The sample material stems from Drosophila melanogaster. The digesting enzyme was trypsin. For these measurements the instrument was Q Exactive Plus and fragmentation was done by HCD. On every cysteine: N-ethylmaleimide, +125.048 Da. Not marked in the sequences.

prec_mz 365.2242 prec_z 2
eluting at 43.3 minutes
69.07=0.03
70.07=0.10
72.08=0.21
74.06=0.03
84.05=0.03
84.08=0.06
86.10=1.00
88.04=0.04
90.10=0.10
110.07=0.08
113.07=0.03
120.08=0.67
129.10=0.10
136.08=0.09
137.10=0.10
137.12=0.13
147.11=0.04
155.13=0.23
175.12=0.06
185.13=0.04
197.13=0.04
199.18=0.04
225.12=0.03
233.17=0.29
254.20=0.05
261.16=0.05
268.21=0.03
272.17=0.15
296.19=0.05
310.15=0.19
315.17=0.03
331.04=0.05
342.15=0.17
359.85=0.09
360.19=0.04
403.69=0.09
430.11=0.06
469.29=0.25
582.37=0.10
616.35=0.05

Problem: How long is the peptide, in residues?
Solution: It contains 7 residues.

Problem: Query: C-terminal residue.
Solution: Residue: lysine (K).

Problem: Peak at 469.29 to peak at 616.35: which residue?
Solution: The residue matching the gap of 147.06 is phenylalanine (F), residue mass 147.07.

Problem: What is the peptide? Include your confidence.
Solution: IFGGSIK(+8.01)
Estimated probability: 95%

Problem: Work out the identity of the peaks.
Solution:
- 86.10: L/I immonium
- 120.08: F immonium
- 137.12: y1-H2O
- 155.13: y1
- 233.17: a2
- 261.16: b2
- 268.21: y2
- 315.17: GGSI internal
- 469.29: y5
- 616.35: y6